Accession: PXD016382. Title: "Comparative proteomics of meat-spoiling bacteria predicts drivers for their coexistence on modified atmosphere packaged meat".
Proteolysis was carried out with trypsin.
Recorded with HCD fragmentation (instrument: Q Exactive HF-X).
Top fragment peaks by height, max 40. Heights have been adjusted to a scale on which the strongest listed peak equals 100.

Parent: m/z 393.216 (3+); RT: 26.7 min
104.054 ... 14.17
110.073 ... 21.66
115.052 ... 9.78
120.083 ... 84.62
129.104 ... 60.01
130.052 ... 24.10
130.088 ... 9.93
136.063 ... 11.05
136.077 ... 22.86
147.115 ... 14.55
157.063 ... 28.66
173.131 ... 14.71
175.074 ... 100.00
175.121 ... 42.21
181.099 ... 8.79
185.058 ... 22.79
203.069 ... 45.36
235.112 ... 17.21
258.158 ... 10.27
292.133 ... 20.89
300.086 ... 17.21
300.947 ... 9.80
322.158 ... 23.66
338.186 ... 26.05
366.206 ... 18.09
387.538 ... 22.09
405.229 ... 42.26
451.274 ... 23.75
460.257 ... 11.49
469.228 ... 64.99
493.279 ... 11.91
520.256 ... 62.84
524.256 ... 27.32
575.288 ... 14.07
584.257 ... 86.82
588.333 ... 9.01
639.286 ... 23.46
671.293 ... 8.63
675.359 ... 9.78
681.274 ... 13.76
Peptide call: KNM(ox)LSHIYR
Assignment confidence: 0.99
Mods: oxidation on M3
Molecular formula: C51H84N16O14S
Calculated monoisotopic mass: 1176.6074 Da
Bond coverage: 5 of 8
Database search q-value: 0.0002
Precursor neutral mass: 1176.626 Da
Fragment assignments:
- y1, 175.121
- y2, 338.186
- y3, 451.274
- immonium Y, 136.077
- precursor-17(3+), 387.538
- immonium H, 110.073
- immonium M, 104.054
- y5, 675.359
- y4, 588.333